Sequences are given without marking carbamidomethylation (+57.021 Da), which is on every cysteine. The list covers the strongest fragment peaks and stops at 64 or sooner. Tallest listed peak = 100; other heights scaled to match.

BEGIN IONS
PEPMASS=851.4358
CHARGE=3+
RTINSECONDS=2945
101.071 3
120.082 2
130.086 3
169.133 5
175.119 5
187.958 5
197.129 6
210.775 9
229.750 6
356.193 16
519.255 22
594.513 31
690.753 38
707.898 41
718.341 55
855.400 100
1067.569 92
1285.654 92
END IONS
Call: LNQYLQTYDKAFIVHADNVGSR (0.90)
Chemical formula: C114H174N32O35
Error: +1.4 ppm
Intensity explained: 73%
Bond coverage: 7 of 21
Protein: 60S acidic ribosomal protein P0 (CHLRE_12g520500v5, A8J5Z0)
Organism: Chlamydomonas reinhardtii
Order not shown by the fragments: L1-Q3, L5-K10, A11-F12, I13-V14, A16-S21
Peaks accounted for: 175.12 (y1), 718.34 (y7), 855.40 (y8), 1067.57 (y10), 1285.65 (y12), 356.19 (b3), 519.26 (b4), 101.07 (Q immonium), 120.08 (F immonium)

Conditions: The sample was obtained from Chlamydomonas reinhardtii. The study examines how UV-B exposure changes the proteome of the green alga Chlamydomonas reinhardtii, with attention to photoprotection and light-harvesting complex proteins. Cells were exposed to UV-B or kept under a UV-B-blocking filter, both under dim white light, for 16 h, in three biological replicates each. Sample details: material: cells, membrane-enriched pellet; treatment: control (UV-B blocked); time: 16 h; medium: High Salt Medium. Digested with trypsin. MS/MS acquired on Q Exactive HF.